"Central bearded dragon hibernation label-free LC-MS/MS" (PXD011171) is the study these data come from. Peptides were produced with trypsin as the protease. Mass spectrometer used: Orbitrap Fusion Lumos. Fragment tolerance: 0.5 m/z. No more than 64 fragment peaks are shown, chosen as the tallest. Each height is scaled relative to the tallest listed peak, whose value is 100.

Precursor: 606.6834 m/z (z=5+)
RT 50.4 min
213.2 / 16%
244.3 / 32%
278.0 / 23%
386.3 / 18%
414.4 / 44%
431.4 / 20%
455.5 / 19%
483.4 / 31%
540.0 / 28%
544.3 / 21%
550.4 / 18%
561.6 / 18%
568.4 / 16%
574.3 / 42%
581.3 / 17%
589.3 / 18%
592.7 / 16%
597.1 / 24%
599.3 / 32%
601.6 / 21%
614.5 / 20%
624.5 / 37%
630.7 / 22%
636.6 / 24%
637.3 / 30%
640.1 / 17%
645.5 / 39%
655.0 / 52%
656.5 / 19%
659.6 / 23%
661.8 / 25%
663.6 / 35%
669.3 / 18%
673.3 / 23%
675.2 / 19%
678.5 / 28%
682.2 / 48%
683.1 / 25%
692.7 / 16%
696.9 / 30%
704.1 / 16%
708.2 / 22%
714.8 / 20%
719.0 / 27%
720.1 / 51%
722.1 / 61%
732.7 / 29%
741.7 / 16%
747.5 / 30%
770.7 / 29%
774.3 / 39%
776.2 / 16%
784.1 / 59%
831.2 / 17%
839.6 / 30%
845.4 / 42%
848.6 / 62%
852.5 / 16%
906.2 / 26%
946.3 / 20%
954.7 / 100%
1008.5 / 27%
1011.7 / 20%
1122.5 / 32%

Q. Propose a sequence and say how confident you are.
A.
1) RASVC[+57.0215]AEAYNPDEEEDDIESRVIHPK: 99%

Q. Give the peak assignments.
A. 244.3 is y2 | 386.3 is a4 | 414.4 is b4 | 483.4 is y8^2+ | 540.0 is y9^2+ | 574.3 is b5 | 645.5 is b6 | 655.0 is y11^2+ | 732.7 is b13^2+ | 774.3 is b7 | 784.1 is y13^2+ | 839.6 is y14-18^2+ | 845.4 is b8 | 848.6 is y14^2+ | 852.5 is b15-18^2+ | 906.2 is y15^2+ | 954.7 is y16^2+ | 1008.5 is b9 | 1011.7 is y17^2+ | 1122.5 is b10

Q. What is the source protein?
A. cAMP-dependent protein kinase type II-beta regulatory subunit (PRKAR2B, A0A6J0V755), residues 146 to 171.

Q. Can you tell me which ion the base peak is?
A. Identity of m/z 954.7: y16^2+ - the last 16 residues (PDEEEDDIESRVIHPK), charge 2+.

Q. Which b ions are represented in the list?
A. b4, b5, b6, b7, b8, b9, b10 and b13.

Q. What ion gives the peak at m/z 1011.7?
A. m/z 1011.7 represents y17^2+, namely the last 17 residues (NPDEEEDDIESRVIHPK), charge 2+.